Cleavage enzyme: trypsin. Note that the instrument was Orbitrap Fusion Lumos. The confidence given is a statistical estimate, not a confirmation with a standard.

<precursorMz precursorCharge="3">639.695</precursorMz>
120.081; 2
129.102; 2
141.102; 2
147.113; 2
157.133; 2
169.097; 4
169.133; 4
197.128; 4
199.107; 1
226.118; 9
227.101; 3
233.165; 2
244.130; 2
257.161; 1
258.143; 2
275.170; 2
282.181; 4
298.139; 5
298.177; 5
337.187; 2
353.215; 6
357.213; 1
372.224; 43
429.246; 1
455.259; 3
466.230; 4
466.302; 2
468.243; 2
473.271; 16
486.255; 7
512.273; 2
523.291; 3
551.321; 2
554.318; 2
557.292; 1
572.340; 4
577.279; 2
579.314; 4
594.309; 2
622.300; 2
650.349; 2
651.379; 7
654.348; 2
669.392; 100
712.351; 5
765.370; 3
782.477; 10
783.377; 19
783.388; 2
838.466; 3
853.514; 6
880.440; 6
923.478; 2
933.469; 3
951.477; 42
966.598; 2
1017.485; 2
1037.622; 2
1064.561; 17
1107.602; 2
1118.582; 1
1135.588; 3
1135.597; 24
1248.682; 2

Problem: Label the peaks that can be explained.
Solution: 147.113: y1, 275.170: y2, 372.224: y3, 473.271: y4, 572.340: y5, 669.392: y6, 782.477: y7, 853.514: y8, 966.598: y9, 244.130: b2, 357.213: b3, 486.255: b4, 712.351: b6, 783.388: b7, 880.440: b8, 951.477: b9, 1064.561: b10, 1135.597: b11, 1248.682: b12, 129.102: y1-H2O, 257.161: y2-H2O, 258.143: y2-NH3, 455.259: y4-H2O, 651.379: y6-H2O, 226.118: b2-H2O, 227.101: b2-NH3, 468.243: b4-H2O, 765.370: b7-H2O, 933.469: b9-H2O, 1118.582: b11-NH3, 923.478: a9, 1107.602: a11, 141.102: int. AP-CO, 169.097: int. AP, 169.133: int. PV-CO, 197.128: int. PV, 199.107: int. TP, 282.181: int. PAL, 298.139: int. PEA, 298.177: int. PVT, 353.215: int. APAL, 466.230: int. PEAPA, 466.302: int. PALAL, 523.291: int. PVTPQ, 579.314: int. PEAPAL

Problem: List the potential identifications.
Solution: DKLEPEAPALALPVTPQK
Match confidence: 0.99

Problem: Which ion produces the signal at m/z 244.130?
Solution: You are looking at b2 at m/z 244.130, which corresponds to the first 2 residues (DK), charge 1+.

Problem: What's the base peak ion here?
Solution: At m/z 669.392 the ion is y6, which denotes the last 6 residues (PVTPQK), charge 1+.